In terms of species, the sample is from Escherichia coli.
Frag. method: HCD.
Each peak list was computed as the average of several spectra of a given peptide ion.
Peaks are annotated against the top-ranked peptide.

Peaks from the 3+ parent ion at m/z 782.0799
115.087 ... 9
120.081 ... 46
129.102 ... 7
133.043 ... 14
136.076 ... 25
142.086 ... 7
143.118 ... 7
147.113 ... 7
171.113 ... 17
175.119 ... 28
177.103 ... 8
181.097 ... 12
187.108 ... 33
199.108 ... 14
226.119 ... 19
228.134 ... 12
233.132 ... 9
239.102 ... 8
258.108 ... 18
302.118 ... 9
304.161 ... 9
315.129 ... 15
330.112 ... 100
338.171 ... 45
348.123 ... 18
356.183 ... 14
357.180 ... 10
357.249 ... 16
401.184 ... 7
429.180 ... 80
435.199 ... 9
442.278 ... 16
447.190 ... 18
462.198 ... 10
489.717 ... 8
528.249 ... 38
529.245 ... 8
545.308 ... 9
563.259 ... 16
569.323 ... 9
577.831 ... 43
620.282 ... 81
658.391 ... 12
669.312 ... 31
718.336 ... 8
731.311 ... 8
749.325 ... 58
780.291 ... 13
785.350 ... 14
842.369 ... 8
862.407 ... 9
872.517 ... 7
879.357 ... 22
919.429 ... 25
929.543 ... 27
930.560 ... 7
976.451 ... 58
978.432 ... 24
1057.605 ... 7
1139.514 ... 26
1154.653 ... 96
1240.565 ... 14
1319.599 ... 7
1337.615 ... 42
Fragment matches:
175.119	y1
545.308	y4
569.323	y10-NH3++
577.831	y10++
658.391	y5
780.291	b7
872.517	y7
879.357	b8
929.543	y8
930.560	y8 13C
978.432	b9
1057.605	y9
1154.653	y10
Peptide matches:
#1 MISGEM(ox)DVVLVPQGTLIEQIR (favoured)
#2 M(ox)ISGEMDVVLVPQGTLIEQIR (outside chance)
Taxon: Escherichia coli